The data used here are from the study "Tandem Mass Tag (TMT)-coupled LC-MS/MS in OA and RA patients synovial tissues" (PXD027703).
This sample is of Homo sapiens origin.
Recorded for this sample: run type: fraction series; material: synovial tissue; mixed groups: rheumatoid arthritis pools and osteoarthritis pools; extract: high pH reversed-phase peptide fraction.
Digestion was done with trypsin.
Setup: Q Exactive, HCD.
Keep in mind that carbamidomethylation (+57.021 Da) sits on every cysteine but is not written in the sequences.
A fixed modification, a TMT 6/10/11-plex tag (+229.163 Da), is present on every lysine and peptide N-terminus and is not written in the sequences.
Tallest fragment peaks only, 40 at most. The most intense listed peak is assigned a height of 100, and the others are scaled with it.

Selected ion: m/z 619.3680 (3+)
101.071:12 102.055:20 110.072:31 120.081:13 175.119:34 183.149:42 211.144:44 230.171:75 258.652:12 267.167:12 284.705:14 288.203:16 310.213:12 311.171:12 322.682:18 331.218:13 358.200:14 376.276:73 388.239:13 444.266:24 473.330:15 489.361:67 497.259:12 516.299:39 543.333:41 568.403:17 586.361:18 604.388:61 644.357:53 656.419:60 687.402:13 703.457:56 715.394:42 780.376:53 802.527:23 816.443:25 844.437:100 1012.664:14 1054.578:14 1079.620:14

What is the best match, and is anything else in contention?
TGQQAEPLVVDLK (confident, 99%)

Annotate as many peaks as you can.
{"b6": 844.437, "cleaved tag": 230.171, "y1": 376.276, "y2": 489.361, "y3": 604.388, "y4": 703.457, "b4": 644.357, "PL internal": 211.144, "PL-CO internal": 183.149, "b5": 715.394, "b3": 516.299, "a6": 816.443, "y5": 802.527, "imm E": 102.055, "b8": 1054.578, "y7": 1012.664, "b1": 331.218, "a5": 687.402, "b2": 388.239, "imm Q": 101.071, "PLV internal": 310.213}

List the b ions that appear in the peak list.
b1, b2, b3, b4, b5, b6 and b8.

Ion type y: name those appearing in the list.
y1, y2, y3, y4, y5 and y7.